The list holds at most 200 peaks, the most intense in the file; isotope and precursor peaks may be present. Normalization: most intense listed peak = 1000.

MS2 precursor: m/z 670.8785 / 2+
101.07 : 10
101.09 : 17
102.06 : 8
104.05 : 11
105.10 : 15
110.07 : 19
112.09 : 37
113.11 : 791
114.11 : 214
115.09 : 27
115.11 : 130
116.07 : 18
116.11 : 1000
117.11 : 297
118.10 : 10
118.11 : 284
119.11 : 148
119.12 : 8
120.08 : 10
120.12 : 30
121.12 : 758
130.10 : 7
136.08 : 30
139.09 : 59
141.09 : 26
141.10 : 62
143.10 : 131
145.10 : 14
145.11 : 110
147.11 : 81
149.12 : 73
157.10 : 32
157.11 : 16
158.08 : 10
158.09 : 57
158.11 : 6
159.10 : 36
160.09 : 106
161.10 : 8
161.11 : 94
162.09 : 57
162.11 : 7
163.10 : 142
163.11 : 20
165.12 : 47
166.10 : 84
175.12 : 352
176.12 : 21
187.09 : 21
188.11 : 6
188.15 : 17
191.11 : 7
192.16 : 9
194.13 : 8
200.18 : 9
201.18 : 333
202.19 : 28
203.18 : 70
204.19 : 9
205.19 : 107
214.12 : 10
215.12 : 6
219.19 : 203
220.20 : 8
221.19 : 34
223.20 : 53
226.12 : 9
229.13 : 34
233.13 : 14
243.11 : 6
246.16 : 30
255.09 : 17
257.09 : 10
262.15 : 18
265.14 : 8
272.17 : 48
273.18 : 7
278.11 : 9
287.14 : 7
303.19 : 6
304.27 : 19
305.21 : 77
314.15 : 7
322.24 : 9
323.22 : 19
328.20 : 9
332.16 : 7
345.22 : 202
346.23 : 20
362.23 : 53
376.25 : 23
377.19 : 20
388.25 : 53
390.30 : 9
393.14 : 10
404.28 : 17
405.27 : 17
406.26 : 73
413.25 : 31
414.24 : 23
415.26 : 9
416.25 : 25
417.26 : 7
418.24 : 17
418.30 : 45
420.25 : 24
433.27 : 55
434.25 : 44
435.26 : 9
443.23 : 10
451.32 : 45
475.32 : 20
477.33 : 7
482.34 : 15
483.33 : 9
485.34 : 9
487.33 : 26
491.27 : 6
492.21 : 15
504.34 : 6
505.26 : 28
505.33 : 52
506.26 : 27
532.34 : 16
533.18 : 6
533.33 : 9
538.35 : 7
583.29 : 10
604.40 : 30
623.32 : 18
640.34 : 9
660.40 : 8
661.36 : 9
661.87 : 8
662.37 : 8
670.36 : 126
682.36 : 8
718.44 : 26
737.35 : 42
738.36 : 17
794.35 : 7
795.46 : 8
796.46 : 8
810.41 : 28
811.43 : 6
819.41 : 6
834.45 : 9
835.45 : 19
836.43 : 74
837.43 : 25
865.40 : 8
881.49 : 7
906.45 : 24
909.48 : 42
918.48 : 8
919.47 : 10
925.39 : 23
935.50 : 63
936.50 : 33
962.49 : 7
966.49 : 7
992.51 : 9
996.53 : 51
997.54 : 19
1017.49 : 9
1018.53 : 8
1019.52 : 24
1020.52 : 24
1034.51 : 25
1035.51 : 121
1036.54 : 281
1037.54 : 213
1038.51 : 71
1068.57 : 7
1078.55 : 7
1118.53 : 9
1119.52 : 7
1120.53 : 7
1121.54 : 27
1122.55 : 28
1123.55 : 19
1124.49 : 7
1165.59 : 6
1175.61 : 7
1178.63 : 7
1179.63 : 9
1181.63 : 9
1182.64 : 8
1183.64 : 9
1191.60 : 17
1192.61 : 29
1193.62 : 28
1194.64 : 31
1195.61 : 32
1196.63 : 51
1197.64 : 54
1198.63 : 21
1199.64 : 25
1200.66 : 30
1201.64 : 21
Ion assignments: 112.09 [immonium R-NH3] | 113.11 [tag reporter] | 114.11 [tag reporter] | 115.11 [tag reporter] | 116.11 [tag reporter] | 117.11 [tag reporter] | 118.10 [tag reporter] | 118.11 [tag reporter] | 119.11 [tag reporter] | 120.12 [tag reporter] | 121.12 [tag reporter] | 136.08 [immonium Y] | 157.11 [y1-H2O+] | 158.09 [y1-NH3+] | 175.12 [y1+] | 176.12 [y1+ M+1] | 229.13 [y2-NH3+] | 246.16 [y2+] | 328.20 [y3-NH3+] | 345.22 [y3+] | 346.23 [y3+ M+1] | 393.14 [internal NYD] | 406.26 [b1+] | 443.23 [y4-NH3+] | 477.33 [a2+] | 492.21 [internal VNYD] | 505.33 [b2+] | 604.40 [b3+] | 623.32 [y5+] | 661.87 [prec-H2O++] | 662.37 [prec-H2O++ M+1] | 718.44 [b4+] | 737.35 [y6+] | 819.41 [y7-NH3+] | 836.43 [y7+] | 837.43 [y7+ M+1] | 918.48 [y8-NH3+] | 935.50 [y8+] | 936.50 [y8+ M+1] | 996.53 [b6+] | 997.54 [b6+ M+1]
Interpretation: [+304.2054]-TVVNYDVAR - 99%
Modified residues: an iTRAQ 8-plex tag on the N-terminus; Elemental formula: C52[13C]7H97N16[15N]O18; Calculated monoisotopic mass: 1339.7403 Da; Precursor error: +1.6 ppm; Explained intensity: 50%; Bond coverage: 7 of 8; Neutral mass: 1339.742 Da; Order not shown by the fragments: Y5-D6

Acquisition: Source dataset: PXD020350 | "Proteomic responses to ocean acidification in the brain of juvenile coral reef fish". The material is from Acanthochromis polyacanthus. Recorded for this sample: material: whole brain; time: juvenile, 5 weeks old; extract: protein, tryptic peptides, SCX fractionated; mixed channels: control and elevated CO2 (short-term, long-term, inter-generational) for sensitive and tolerant parental phenotypes. The digest was prepared with trypsin. Acquisition instrument: Q Exactive HF.